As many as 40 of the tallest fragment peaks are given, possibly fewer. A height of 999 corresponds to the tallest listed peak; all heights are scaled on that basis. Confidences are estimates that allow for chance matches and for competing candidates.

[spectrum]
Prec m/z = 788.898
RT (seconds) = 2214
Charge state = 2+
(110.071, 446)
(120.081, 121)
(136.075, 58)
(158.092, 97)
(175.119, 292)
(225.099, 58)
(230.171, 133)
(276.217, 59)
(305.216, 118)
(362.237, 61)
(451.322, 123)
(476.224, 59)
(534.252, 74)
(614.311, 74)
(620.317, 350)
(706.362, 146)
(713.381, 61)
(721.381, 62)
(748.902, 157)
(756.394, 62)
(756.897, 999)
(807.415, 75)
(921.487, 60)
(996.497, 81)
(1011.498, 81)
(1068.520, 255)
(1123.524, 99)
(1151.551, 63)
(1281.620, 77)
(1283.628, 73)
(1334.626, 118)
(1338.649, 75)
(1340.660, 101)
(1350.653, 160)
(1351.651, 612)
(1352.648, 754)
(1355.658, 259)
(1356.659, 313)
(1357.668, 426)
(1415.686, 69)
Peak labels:
175.119 → y1
706.362 → y6
807.415 → y7
1011.498 → y9
1068.520 → y10
362.237 → b1
158.092 → y1-NH3
476.224 → y4-NH3
1151.551 → y11-CH4SO
756.897 → parent-CH4SO(2+)
120.081 → imm. F
305.216 → tag ion
Candidates, best first: {"(+304.21)-GM(+15.99)GGFTNVNFGR": 0.99}
Modified residues: a TMTpro tag on the N-terminus and oxidation on M2
Explained intensity: 32%
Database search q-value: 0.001
Source protein: DnaJ homolog subfamily B member 1 (DNAJB1, P25685)
Organism: Homo sapiens
Measured neutral mass: 1575.781 Da
Specificity: one end was not made by the enzyme
Residues the ladder does not order: G4-F5, N7-G11

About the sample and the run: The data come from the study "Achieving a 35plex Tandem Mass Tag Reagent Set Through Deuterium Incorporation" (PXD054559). The specimen is from Homo sapiens. Experimental condition: material: cells. Digested with trypsin. Fragmentation was carried out by HCD.